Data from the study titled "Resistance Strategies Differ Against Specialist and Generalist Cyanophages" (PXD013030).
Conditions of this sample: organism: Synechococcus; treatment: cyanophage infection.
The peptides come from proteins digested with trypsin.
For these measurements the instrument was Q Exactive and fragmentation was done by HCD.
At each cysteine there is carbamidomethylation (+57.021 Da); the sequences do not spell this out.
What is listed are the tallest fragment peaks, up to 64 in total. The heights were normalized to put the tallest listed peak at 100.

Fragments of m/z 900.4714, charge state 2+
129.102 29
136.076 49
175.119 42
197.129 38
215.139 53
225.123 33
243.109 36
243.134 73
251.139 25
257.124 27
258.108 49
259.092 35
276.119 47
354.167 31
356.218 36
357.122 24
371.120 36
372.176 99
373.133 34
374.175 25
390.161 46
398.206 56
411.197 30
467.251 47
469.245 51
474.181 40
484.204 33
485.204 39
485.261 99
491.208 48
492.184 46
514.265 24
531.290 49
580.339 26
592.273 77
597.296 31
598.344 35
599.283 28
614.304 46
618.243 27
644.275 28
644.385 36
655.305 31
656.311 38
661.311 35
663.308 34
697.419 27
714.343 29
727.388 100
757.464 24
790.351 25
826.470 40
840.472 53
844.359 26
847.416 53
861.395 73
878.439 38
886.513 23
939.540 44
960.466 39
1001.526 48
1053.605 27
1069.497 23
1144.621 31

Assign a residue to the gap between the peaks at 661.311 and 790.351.
They sit 129.040 apart, and that matches glutamate (E) (residue mass 129.043).

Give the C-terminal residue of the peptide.
Glutamate, i.e. E.

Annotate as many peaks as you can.
276.12 y2, 390.16 y3, 491.21 y4, 661.31 y6, 790.35 y7, 861.40 y8, 960.47 y9, 243.13 b2, 372.18 b3, 485.26 b4, 598.34 b5, 727.39 b6, 840.47 b7, 939.54 b8, 258.11 y2-H2O, 259.09 y2-NH3, 373.13 y3-NH3, 474.18 y4-NH3, 225.12 b2-H2O, 354.17 b3-H2O, 467.25 b4-H2O, 580.34 b5-H2O, 215.14 a2, 243.11 internal NQ, 356.22 internal IEI

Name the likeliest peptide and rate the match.
EIEIIELVAEGLTNQE, 99%

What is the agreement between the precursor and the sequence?
A theoretical m/z of 900.4673 puts the error at +4.6 ppm.

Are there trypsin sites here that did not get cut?
It has none.